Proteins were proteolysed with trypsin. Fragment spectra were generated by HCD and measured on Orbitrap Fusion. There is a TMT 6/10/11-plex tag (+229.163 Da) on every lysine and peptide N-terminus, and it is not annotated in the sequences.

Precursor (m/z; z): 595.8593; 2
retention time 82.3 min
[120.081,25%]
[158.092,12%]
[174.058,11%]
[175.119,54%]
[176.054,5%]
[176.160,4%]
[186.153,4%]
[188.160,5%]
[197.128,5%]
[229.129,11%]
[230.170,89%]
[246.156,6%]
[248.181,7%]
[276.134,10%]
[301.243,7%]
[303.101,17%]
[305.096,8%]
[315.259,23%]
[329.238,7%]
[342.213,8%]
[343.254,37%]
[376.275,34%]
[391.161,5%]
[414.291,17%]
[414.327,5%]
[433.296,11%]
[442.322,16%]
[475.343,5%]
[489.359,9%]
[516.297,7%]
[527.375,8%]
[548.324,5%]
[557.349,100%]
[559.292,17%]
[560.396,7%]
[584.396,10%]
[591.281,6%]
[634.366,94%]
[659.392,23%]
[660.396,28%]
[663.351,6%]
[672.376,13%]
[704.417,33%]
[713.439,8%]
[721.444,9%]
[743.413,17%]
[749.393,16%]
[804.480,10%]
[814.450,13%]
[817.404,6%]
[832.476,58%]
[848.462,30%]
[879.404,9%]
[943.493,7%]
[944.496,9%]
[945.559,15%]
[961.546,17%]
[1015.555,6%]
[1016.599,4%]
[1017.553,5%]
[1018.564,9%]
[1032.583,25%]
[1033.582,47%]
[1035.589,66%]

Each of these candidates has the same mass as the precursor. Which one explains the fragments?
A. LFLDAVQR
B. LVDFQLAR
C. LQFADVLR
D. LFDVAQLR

Pick B, LVDFQLAR. The matched b and y ions number 4 for A, 12 for B, 4 for C and 5 for D.

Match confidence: confident, 99%
Assignments: {"175.119": "y1", "246.156": "y2", "634.366": "y5", "749.393": "y6", "848.462": "y7", "343.254": "b1", "442.322": "b2", "557.349": "b3", "704.417": "b4", "832.476": "b5", "945.559": "b6", "1016.599": "b7", "158.092": "y1-NH3", "229.129": "y2-NH3", "342.213": "y3-NH3", "315.259": "a1", "414.327": "a2", "804.480": "a5", "276.134": "internal FQ", "391.161": "internal DFQ", "120.081": "imm. F", "230.170": "tag ion"}